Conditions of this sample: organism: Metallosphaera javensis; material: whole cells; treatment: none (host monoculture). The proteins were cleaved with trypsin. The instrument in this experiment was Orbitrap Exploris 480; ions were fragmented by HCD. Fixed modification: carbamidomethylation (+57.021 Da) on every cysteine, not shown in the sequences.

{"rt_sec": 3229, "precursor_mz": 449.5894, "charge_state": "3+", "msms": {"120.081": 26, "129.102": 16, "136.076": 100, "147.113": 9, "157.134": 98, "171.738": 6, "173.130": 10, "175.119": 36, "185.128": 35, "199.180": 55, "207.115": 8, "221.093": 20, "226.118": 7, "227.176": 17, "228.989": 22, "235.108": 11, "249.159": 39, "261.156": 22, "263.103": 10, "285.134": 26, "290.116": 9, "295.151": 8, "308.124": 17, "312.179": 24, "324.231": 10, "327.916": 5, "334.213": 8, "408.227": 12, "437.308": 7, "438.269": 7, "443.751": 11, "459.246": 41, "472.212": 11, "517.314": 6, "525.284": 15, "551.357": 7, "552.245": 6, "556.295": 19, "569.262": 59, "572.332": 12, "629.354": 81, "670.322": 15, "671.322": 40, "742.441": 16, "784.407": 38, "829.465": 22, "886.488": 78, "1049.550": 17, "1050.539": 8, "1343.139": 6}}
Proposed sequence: ALLYGSIGIFHR 0.99
Modified residues: none
Formula: C64H99N17O15
Calculated monoisotopic mass: 1345.7507 Da
Cleavages seen: 10 of 11
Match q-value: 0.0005
Measured neutral mass: 1345.746 Da
Residues whose order the peaks leave open: A1-L2
Ions assigned:
175.119 y1 +R
312.179 y2 +H
459.246 y3 +F
572.332 y4 +I
629.354 y5 +G
742.441 y6 +I
829.465 y7 +S
886.488 y8 +G
443.751 y8^2+
1049.550 y9 +Y
525.284 y9^2+
185.128 b2 +AL
295.151 y2-NH3
157.134 a2
199.180 internal LL-CO
221.093 internal YG
227.176 internal LL
285.134 internal FH
290.116 internal YGS-H2O
308.124 internal YGS
120.081 immonium F
136.076 immonium Y
Probable co-eluting peptide: NPILLLIPCHR, 3+, precursor 449.26. Ions: b4 438.269, y3 472.212, b5 551.357, y4 569.262